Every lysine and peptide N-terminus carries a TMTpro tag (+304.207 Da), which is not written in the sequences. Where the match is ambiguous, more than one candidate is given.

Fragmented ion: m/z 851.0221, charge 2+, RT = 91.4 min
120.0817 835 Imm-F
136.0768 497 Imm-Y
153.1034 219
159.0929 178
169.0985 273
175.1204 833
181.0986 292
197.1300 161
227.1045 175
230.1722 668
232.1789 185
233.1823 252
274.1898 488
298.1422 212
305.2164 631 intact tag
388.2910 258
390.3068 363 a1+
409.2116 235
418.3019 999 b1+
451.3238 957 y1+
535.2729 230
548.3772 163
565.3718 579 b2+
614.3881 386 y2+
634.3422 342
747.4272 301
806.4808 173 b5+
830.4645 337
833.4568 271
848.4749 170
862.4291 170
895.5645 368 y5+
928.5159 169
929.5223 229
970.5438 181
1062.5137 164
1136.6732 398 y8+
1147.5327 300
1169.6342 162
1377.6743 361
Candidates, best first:
1) LFPGSPAIYK - 0.99
Mods: only the fixed ones | Formula: C70[13C]14H131N13[15N]4O19 | Precursor error: +8.1 ppm | Bond coverage: 5 of 9 | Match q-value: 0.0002 | From protein: E3 SUMO-protein ligase RanBP2 (Ranbp2, Q9ERU9) | Protein positions: 124-133 | Protein's organism: Mus musculus | Precursor neutral mass: 1700.030 Da | Order not shown by the fragments: P3-S5, P6-I8

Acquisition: Sampled organism(s): Mus musculus. Sample details: run type: fraction series; material: cerebellum; fraction: 42. Digestion enzyme: trypsin. Run on Orbitrap Exploris 480, fragmented with HCD.